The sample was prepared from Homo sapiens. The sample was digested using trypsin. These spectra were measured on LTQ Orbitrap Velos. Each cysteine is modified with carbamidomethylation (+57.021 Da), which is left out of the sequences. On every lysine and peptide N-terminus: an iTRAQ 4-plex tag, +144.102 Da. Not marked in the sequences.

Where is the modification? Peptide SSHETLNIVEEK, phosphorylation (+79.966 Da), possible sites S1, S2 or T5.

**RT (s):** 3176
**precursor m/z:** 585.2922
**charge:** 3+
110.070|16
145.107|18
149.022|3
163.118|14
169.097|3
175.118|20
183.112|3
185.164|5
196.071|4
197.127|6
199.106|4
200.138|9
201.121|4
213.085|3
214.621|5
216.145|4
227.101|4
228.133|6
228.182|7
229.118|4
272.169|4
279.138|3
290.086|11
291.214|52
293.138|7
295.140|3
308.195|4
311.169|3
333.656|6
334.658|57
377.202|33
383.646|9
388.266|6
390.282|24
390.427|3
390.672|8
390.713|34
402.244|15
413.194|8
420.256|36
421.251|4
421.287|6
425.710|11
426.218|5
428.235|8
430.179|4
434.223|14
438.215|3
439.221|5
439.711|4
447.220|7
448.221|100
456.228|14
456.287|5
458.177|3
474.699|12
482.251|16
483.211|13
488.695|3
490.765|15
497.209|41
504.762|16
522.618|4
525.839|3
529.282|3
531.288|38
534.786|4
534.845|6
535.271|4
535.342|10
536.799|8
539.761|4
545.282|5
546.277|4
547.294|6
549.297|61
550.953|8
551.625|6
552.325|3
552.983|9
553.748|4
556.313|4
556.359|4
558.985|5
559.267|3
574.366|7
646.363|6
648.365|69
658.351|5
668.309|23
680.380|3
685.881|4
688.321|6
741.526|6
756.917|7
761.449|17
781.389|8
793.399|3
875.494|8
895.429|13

Looking at b4++ at 293.138 and b3 at 456.228, the match is with T5, not with S2. What is seen for b4++ at 293.138 and b3 at 456.228 fits T5 and does not fit S1. SSHET[Phospho]LNIVEEK, with T5 as the site.

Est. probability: 0.95
Ion assignments: 291.214 is y1 +K; 420.256 is y2 +E; 549.297 is y3 +E; 648.365 is y4 +V; 761.449 is y5 +I; 875.494 is y6 +N; 456.228 is b3 +SSH; 293.138 is b4++ +E; 383.646 is b5++ +T[Phospho]; 497.209 is b7++ +LN; 553.748 is b8++ +I; 402.244 is y2-H2O; 531.288 is y3-H2O; 438.215 is b3-H2O; 668.309 is b5-H3PO4; 334.658 is b5-H3PO4++; 781.389 is b6-H3PO4; 895.429 is b7-H3PO4; 448.221 is b7-H3PO4++; 488.695 is b7-NH3++; 504.762 is b8-H3PO4++; 428.235 is a3; 200.138 is LN-CO internal; 201.121 is VE-CO internal; 228.133 is LN internal; 229.118 is VE internal; 110.070 is imm. H; 145.107 is whole tag